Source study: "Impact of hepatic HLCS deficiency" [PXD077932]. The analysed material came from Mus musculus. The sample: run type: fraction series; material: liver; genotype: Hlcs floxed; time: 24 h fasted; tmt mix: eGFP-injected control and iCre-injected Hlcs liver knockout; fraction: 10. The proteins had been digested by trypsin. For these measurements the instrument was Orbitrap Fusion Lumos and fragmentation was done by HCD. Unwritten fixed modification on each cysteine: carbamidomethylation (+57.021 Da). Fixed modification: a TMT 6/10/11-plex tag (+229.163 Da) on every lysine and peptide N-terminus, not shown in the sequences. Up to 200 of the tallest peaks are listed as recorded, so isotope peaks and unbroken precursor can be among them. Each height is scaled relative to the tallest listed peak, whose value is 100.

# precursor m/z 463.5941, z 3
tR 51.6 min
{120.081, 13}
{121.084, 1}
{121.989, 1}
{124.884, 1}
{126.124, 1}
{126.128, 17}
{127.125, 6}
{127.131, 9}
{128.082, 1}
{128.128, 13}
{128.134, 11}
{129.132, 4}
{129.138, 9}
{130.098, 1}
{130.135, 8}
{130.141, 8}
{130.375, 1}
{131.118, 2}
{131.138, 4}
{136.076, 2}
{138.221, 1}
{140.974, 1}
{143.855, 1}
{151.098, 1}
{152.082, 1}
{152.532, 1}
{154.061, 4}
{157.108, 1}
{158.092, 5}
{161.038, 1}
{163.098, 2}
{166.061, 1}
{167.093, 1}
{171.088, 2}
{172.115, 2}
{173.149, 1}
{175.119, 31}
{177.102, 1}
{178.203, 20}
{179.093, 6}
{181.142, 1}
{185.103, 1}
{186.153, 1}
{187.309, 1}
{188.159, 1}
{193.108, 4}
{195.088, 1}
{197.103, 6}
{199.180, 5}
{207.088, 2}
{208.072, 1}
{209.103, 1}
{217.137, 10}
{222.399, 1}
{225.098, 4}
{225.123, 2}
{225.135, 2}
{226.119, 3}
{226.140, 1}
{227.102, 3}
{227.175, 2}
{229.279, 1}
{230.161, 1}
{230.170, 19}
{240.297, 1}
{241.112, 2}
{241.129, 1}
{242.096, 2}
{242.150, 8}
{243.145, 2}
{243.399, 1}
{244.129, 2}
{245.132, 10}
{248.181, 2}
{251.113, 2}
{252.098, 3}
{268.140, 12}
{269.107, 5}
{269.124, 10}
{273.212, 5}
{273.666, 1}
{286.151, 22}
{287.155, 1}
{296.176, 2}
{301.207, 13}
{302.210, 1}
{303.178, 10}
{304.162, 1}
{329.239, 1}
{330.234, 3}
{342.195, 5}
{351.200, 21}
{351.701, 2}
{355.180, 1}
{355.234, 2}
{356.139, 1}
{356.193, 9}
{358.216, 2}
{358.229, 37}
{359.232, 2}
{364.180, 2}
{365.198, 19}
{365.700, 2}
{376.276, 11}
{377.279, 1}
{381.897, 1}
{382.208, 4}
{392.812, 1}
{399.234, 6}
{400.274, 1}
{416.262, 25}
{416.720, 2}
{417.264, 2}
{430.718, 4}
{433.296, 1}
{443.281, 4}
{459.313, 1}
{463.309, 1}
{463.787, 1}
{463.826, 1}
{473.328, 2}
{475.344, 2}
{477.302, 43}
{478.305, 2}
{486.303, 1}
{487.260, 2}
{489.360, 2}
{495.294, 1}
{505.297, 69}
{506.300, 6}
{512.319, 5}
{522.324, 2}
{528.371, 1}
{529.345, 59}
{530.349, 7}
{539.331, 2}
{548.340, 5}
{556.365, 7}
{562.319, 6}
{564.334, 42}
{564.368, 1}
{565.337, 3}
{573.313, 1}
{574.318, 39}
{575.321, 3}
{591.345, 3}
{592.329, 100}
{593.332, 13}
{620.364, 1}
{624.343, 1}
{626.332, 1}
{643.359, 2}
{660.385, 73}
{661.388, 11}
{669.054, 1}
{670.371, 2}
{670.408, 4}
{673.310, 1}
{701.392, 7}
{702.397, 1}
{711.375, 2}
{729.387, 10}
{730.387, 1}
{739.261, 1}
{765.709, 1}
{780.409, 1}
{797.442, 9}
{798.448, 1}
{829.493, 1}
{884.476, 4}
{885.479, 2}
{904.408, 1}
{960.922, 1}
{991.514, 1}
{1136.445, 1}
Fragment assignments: 120.081 (imm(F)), 121.084 (imm(F) iso1), 126.124 (reporter), 126.128 (reporter), 127.125 (reporter), 127.131 (reporter), 128.128 (reporter), 128.134 (reporter), 129.132 (reporter), 129.138 (reporter), 130.135 (reporter), 130.141 (reporter), 131.138 (reporter), 157.108 (y1-18), 158.092 (y1-17), 175.119 (y1), 197.103 (int. SH-28), 199.180 (int. LI-28), 207.088 (int. SH-18), 217.137 (int. ML-28), 225.098 (int. SH), 227.175 (int. LI), 230.170 (whole tag), 241.112 (int. HM-28), 242.150 (int. IQ), 245.132 (int. ML), 269.107 (int. HM), 273.212 (a1), 286.151 (y2-17), 287.155 (y2-17 iso1), 301.207 (b1), 302.210 (b1 iso1), 303.178 (y2), 330.234 (a2), 355.234 (int. LIQ), 356.139 (int. SHM), 356.193 (b5-18^2), 358.216 (int. MLI), 358.229 (b2), 359.232 (b2 iso1), 365.198 (b5^2), 365.700 (b5^2 iso1), 399.234 (y3-17), 416.262 (y3), 417.264 (y3 iso1), 430.718 (b6^2), 477.302 (a3), 478.305 (a3 iso1), 487.260 (b7^2), 505.297 (b3), 506.300 (b3 iso1), 512.319 (y4-17), 529.345 (y4), 530.349 (y4 iso1), 564.334 (a4), 565.337 (a4 iso1), 574.318 (b4-18), 575.321 (b4-18 iso1), 592.329 (b4), 593.332 (b4 iso1), 643.359 (y5-17), 660.385 (y5), 661.388 (y5 iso1), 701.392 (a5), 702.397 (a5 iso1), 711.375 (b5-18), 729.387 (b5), 730.387 (b5 iso1), 797.442 (y6), 798.448 (y6 iso1), 884.476 (y7), 885.479 (y7 iso1)
Best match: AGFSHMLIQR
Conf.: 0.99
Monoisotopic mass: 1387.7597 Da; Intensity explained: 79%; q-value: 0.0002; Measured neutral mass: 1387.760 Da